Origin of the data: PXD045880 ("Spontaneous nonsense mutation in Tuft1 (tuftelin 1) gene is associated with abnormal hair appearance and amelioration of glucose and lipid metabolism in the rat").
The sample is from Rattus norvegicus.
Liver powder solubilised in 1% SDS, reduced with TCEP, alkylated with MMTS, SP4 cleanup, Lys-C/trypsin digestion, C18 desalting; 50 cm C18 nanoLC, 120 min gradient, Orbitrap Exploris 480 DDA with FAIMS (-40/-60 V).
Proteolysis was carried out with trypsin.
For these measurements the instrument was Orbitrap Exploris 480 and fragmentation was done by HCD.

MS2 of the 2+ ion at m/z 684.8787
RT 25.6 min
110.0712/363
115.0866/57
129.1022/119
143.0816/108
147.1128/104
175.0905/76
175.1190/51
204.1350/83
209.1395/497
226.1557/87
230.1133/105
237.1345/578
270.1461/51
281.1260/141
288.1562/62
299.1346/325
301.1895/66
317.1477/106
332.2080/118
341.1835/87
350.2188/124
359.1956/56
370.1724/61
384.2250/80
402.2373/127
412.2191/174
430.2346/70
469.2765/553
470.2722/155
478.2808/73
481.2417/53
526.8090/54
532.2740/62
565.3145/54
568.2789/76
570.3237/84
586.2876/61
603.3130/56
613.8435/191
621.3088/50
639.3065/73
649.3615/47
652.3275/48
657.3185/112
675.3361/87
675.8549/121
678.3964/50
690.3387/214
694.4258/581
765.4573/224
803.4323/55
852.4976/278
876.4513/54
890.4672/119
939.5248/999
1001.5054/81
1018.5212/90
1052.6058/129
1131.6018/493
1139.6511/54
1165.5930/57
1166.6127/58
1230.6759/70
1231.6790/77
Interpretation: AASSISSAPKPPAGK (almost certain, 99%)
Monoisotopic mass: 1367.7409 Da | Intensity explained: 56% | Bond coverage: 11 of 14 | Source protein: Microtubule-associated protein (Map4, A0A8I6ART8)
Assigned peaks:
110.0712/363 ?
115.0866/57 a2
129.1022/119 y1-H2O
143.0816/108 b2
147.1128/104 y1
175.0905/76 ?
175.1190/51 ?
204.1350/83 y2
209.1395/497 ?
226.1557/87 internal PK
230.1133/105 b3
237.1345/578 ?
270.1461/51 internal SSI-H2O
281.1260/141 ?
288.1562/62 internal SSI
299.1346/325 b4-H2O
301.1895/66 ?
317.1477/106 b4
332.2080/118 ?
341.1835/87 ?
350.2188/124 ?
359.1956/56 internal ASSI
370.1724/61 ?
384.2250/80 internal SAPK
402.2373/127 a5
412.2191/174 b5-H2O
430.2346/70 b5
469.2765/553 y5
470.2722/155 y10 2+
478.2808/73 ?
481.2417/53 ?
526.8090/54 y11 2+
532.2740/62 ?
565.3145/54 ?
568.2789/76 ?
570.3237/84 y12 2+
586.2876/61 b7-H2O
603.3130/56 b14-NH3 2+
613.8435/191 y13 2+
621.3088/50 ?
639.3065/73 ?
649.3615/47 y14 2+
652.3275/48 ?
657.3185/112 b8-H2O
675.3361/87 b8
675.8549/121 ?
678.3964/50 ?
690.3387/214 ?
694.4258/581 y7
765.4573/224 y8
803.4323/55 ?
852.4976/278 y9
876.4513/54 ?
890.4672/119 ?
939.5248/999 y10
1001.5054/81 ?
1018.5212/90 ?
1052.6058/129 y11
1131.6018/493 ?
1139.6511/54 y12
1165.5930/57 ?
1166.6127/58 ?
1230.6759/70 ?
1231.6790/77 ?